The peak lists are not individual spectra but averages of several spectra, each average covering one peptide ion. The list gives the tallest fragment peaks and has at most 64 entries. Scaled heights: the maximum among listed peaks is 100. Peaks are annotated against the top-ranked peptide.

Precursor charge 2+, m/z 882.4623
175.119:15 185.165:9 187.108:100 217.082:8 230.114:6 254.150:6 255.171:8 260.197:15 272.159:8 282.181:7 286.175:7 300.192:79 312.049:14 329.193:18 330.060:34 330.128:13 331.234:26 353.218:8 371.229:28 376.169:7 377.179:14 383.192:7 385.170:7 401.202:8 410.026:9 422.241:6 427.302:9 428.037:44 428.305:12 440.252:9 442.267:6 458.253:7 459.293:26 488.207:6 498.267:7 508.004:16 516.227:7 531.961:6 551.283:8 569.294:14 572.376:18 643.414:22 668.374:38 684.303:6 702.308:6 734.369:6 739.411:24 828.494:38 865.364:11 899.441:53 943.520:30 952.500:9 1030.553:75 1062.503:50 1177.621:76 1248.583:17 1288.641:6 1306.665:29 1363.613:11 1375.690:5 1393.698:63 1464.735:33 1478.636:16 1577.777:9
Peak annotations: {"260.197": "y(2) +LK", "331.234": "y(3) +A", "459.293": "y(4) +Q", "572.376": "y(5) +L", "643.414": "y(6) +A", "828.494": "y(8) +GQ", "943.520": "y(9) +D", "1030.553": "y(10) +S", "1177.621": "y(11) +F", "1306.665": "y(12) +E", "1393.698": "y(13) +S", "1464.735": "y(14) +A", "187.108": "b(2) +SV", "300.192": "b(3) +L", "371.229": "b(4) +A", "734.369": "b(7) +SEF", "442.267": "y(4)-17", "1375.690": "y(13)-18", "282.181": "b(3)-18", "353.218": "b(4)-18", "440.252": "b(5)-18", "569.294": "b(6)-18", "217.082": "internal SE", "254.150": "internal LAS-18", "272.159": "internal LAS", "401.202": "internal LASE"}
Top candidate: SVLASEFSDGQALQALK (prob. 99%)
Matched intensity: 57%; Protein's organism: Escherichia coli; Order not shown by the fragments: S1-V2, G10-Q11, L16-K17

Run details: The sample under study is from Escherichia coli. Precursors were fragmented using HCD.